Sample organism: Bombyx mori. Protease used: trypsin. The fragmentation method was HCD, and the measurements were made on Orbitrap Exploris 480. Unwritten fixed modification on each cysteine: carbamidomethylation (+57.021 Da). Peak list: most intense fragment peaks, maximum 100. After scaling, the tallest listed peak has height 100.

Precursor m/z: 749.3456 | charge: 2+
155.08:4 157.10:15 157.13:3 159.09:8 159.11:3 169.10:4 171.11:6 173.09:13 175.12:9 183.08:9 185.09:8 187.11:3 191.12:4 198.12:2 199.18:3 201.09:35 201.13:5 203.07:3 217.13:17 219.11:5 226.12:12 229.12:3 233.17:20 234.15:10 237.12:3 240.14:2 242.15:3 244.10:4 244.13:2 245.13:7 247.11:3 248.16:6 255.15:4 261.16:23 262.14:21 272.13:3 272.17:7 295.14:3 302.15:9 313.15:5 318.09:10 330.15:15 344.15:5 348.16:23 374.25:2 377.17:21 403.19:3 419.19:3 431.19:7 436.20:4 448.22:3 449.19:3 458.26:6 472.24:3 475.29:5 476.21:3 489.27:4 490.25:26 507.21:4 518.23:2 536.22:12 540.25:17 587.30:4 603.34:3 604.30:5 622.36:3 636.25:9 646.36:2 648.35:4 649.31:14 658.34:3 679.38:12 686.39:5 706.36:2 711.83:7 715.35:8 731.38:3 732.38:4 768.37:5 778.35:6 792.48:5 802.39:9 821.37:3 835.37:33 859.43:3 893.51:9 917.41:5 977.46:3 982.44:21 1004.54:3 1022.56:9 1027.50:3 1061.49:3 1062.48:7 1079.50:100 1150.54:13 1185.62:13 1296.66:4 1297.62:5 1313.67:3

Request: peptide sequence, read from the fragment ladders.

The precursor ion at m/z 749.3456 carries charge 2+, so its neutral mass is 1496.677 Da.

The y-ion series, read from the C-terminus, with a start of 19.018 (water plus a proton):
y1 175.12: +156.10 = R
y3 449.19: +274.07 = possibly C(+57.02) + N
y4 536.22: +87.03 = S
y5 649.31: +113.09 = L/I
y6 778.35: +129.04 = E
y7 835.37: +57.02 = G
y8 982.44: +147.07 = F
y9 1079.50: +97.06 = P
y10 1150.54: +71.04 = A
The last y ion falls 347.14 short of MH+, which corresponds to an unread stretch

Stepping through the b ions from the N-terminus, beginning from a proton (1.007):
b2 201.09: +200.08 = possibly A + E
b3 348.16: +147.07 = F
b4 419.19: +71.03 = A

The steps fix [200.08 Da]FAPFGELS[274.07 Da]R, where a mass stands for residues that they leave open. Mass does not tell L from I, so L stands for either.

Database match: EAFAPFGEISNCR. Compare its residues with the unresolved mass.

200.08 = EA (calculated 200.080)
274.07 = NC(+57.02) (calculated 274.074)
Whole peptide: calculated 1496.672 Da, measured 1496.677.

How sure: 99%
Peak assignments: y1 175.12 | y3 449.19 | y4 536.22 | y5 649.31 | y6 778.35 | y7 835.37 | y8 982.44 | y9 1079.50 | y9^2 540.25 | y10 1150.54 | b2 201.09 | b3 348.16 | b4 419.19 | y9-18 1061.49 | y9-17 1062.48 | b2-18 183.08 | b3-18 330.15 | a2 173.09 | internal AP 169.10 | internal AF-28 191.12 | internal IS 201.13 | internal PF-28 217.13 | internal AF 219.11 | internal PF 245.13 | internal PFG 302.15 | internal PFGE 431.19
Probably mixed in: SPQYETLGFNLTK, 2+, precursor 749.38. Ions: b2 185.09 | y2 248.16 | b3 313.15 | y4 475.29 | b4 476.21 | y6 679.38 | y8 893.51 | y9 1022.56 | y10 1185.62 | y11 1313.67